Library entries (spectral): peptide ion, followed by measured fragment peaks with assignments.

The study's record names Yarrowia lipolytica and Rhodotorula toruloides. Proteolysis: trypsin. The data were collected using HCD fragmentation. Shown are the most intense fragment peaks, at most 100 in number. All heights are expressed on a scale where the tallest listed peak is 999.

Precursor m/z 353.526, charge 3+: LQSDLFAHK
110.070 779 H immonium
115.049 37
120.080 957 F immonium
126.054 54
129.101 179 y1-H2O
130.085 163 y1-NH3
131.080 35
131.117 368
136.074 40
147.112 239 y1
156.076 182
157.060 191
166.060 76
170.091 35
171.075 102
175.070 134 int. SD-CO
178.325 34
181.059 47
181.107 112 int. AH-CO
188.102 32 int. QS-CO
192.076 141
198.087 55 int. QS-H2O
199.070 73
201.122 161 int. DL-CO
203.065 165 int. SD
208.095 114
209.102 697 int. AH
216.097 47 int. QS
225.122 202 b2-NH3
227.113 104
229.117 37 int. DL
229.929 40
233.163 65
242.149 376 b2
247.644 102
248.652 43
251.148 39
251.641 100 y4²⁺
266.160 381 y2-H2O
270.143 33
273.925 78
274.926 234
275.920 52
284.170 705 y2
294.154 40
296.087 54
308.183 144 y5²⁺
313.113 132 int. QSD-H2O
314.097 106
316.149 121 int. SDL
320.171 82
324.944 34
329.181 62 b3
331.124 107 int. QSD
335.152 93
337.197 108 y3-H2O
338.161 53
355.208 793 y3
356.170 325 int. FAH
357.225 41
359.240 53
365.696 81 y6²⁺
374.181 102
399.186 162
400.200 80
408.196 47
409.213 158 y7²⁺
426.197 123 b4-H2O
427.181 224 b4-NH3
441.261 44
444.208 247 b4
455.232 122
455.723 80
464.237 379 y8-H2O²⁺
464.729 425 y8-NH3²⁺
467.239 45
469.254 51 int. LFAH
479.272 39
484.266 96 y4-H2O
487.265 32
494.281 205
502.276 999 y4
507.266 101
512.266 42
529.298 58 a5
557.290 36 b5
573.266 96
574.252 49
584.280 39
597.348 48
615.360 374 y5
644.303 152
671.313 34
712.376 38 y6-H2O
730.387 207 y6
753.364 32
781.356 37
799.385 63
800.355 38
817.417 134 y7
How sure: near certain, 99%

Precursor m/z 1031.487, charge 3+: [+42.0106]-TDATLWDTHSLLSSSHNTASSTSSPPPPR
110.071 108 H immonium
111.392 51
114.611 223
114.621 167
114.644 81
115.693 54
129.443 54
134.869 55
178.327 271
226.118 159
241.082 145 b2-H2O
277.415 74
330.131 286 b3
341.198 82
355.162 300
413.169 669 b4-H2O
431.179 430 b4
441.252 90
454.232 315 y9-H2O²⁺
455.229 91
466.281 190 y4
470.237 100
526.254 512 b5-H2O
544.264 105 b5
545.289 135
546.292 334
563.335 435 y5
567.319 92
599.280 133
689.298 116
696.354 101
737.397 158 y7
767.402 113
788.369 257
805.381 97 y16²⁺
848.901 164 y17²⁺
850.410 196
888.099 94
888.921 116 b16-H2O²⁺
905.435 137 y18²⁺
922.124 103
925.475 238 y9
945.472 123 y27³⁺
954.952 263 b17²⁺
982.470 363
999.408 192
1005.486 401 y20²⁺
1012.512 360 y10
1019.501 172
1019.822 269
1022.456 164
1025.495 670 p-H2O³⁺
1040.984 188 b19²⁺
1074.035 209 y21²⁺
1083.530 260 y11
1124.561 474 y22²⁺
1170.507 94 b10
1182.073 625 y23²⁺
1184.601 333 y12
1247.580 149
1256.578 102 b24-H2O²⁺
1266.110 176 y24-H2O²⁺
1275.113 999 y24²⁺
1295.501 121
1298.638 368 y13
1331.655 370 y25²⁺
1366.538 140
1382.195 140 y26²⁺
1495.592 118
1608.695 114
How sure: near certain, 99%

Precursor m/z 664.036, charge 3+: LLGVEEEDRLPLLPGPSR
136.075 13
199.180 191 a2
227.175 86 b2
257.142 57 y5²⁺
284.197 42 b3
355.270 33 a4
383.266 12 b4
416.225 12 y4
418.753 10 y8²⁺
513.278 177 y5
521.265 13 b9²⁺
553.347 30 y10²⁺
569.790 13
577.807 12 b10²⁺
579.844 13
610.860 26 y11²⁺
626.343 60 y17³⁺
668.445 32
668.878 11
675.380 35 y12²⁺
682.874 42 b12²⁺
739.430 15
739.902 90 y13²⁺
795.416 22 y14-H2O²⁺
804.423 313 y14²⁺
836.497 38 y8
853.956 59 y15²⁺
873.461 15 y16-H2O²⁺
882.467 999 y16²⁺
928.434 13
939.008 113 y17²⁺
943.999 12
1041.516 13 b9
1084.619 12
1138.571 15
1154.605 28 b10
1251.655 21 b11
1364.737 23 b12
1477.822 20 b13
How sure: near certain, 99%

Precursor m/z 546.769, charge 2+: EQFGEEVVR
110.071 32
120.080 320 F immonium
129.065 157
129.101 43
133.191 17
136.075 53
147.076 44
151.129 21
157.096 118
175.118 187 y1
178.318 71
185.091 74
185.694 23
187.070 53 int. GE
195.076 32
199.650 21
201.122 48
205.098 47 int. FG
212.102 62
214.811 25
221.112 25
223.070 46
227.101 28
230.117 25
240.097 456 b2-H2O
241.080 53 b2-NH3
256.128 34
258.107 204 b2
274.186 137 y2
288.201 24
334.140 83 int. FGE
373.254 120 y3
387.165 136 b3-H2O
409.214 38 y7-H2O²⁺
418.218 168 y7²⁺
423.216 38
425.164 28
444.187 58 b4-H2O
446.861 26
463.184 29 int. FGEE
473.238 37 y8-H2O²⁺
484.292 32 y4-H2O
502.298 308 y4
502.768 227
503.284 41
514.285 78
528.282 74
528.757 29
536.772 32
537.277 90
538.249 31
569.350 29
575.304 40
620.344 29
631.340 163 y5
688.361 813 y6
702.268 37 b6-H2O
721.411 50
734.371 31
760.386 30
772.440 62
835.429 999 y7
843.472 74
863.432 34
907.471 120
How sure: near certain, 99%

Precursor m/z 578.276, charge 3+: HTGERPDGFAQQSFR
110.070 288 H immonium
110.079 14
120.080 18 F immonium
129.101 11
136.075 19
147.111 10
158.092 14 y1-NH3
175.118 38 y1
178.312 18
178.326 14
181.097 11
190.692 10
195.088 17
207.110 11
211.119 16 a2
235.106 11 int. SF
237.133 29
239.112 61 b2
239.136 16
244.163 13
291.141 17 b5²⁺
388.175 58 b7-H2O²⁺
397.182 45 b7²⁺
406.095 13
454.233 11
462.741 25
463.243 72
477.707 14
519.785 14
528.783 37
529.259 15
534.220 18
534.310 23
537.280 17 y4
546.770 17
555.251 13
557.591 14
560.243 20
563.605 14
566.262 18
566.597 35
569.313 23
569.791 12
572.169 22
572.272 999 p-H2O³⁺
574.618 14
656.297 29
665.340 20 y5
736.379 17 y6
747.857 284 y13²⁺
776.367 22
789.370 21 y14-H2O²⁺
798.380 550 y14²⁺
803.372 222
918.508 23
919.506 45
940.459 110 y8
1032.647 12
1152.534 43 y10
1672.621 14
How sure: near certain, 99%

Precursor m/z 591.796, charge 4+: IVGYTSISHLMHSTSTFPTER
110.071 87 H immonium
120.080 188 F immonium
125.751 25
126.877 23
129.102 35
136.075 226 Y immonium
139.100 26
141.161 26
144.334 27
147.111 34
157.785 31
159.091 41
171.075 45
173.128 52 int. SI-CO
175.118 87 y1
178.309 71
178.328 113
185.164 847 a2
193.097 280 int. GY-CO
201.123 57 int. SI
213.159 264 b2
217.620 32
219.112 73
221.090 83 int. GY
225.154 29
229.117 38
244.163 48
249.121 41 int. TF
251.633 74 y4²⁺
267.115 77
277.116 71
284.160 50
287.431 30
322.137 62 int. GYT
344.091 37
391.160 62
409.168 42 int. GYTS
431.009 35
485.760 72
502.262 410 y4
537.314 246
550.269 46
564.270 113
579.790 40
581.782 81 y10²⁺
607.791 52
610.954 67
632.648 49
644.648 190 y17³⁺
649.317 149
658.318 53
684.299 39
693.326 70
698.999 118 y18³⁺
699.991 52
703.841 65 y12²⁺
705.997 103
707.417 49
712.003 365
718.007 999 y19³⁺
734.339 77
739.010 45
743.342 93
745.026 61
750.376 120 y6
751.031 310 y20³⁺
756.413 42
772.366 101 y13²⁺
794.443 86
815.887 384 y14²⁺
837.406 203 y7
872.428 132 y15²⁺
887.421 64
888.414 139
907.512 62
915.942 347 y16²⁺
916.962 50
920.451 40 y8-H2O
938.453 166 y8
957.462 79 y17-H2O²⁺
966.464 461 y17²⁺
990.480 62
1025.488 197 y9
1076.503 58 y19²⁺
1083.557 60
1148.424 39
1162.541 95 y10
1293.587 53 y11
1532.214 46
How sure: near certain, 99%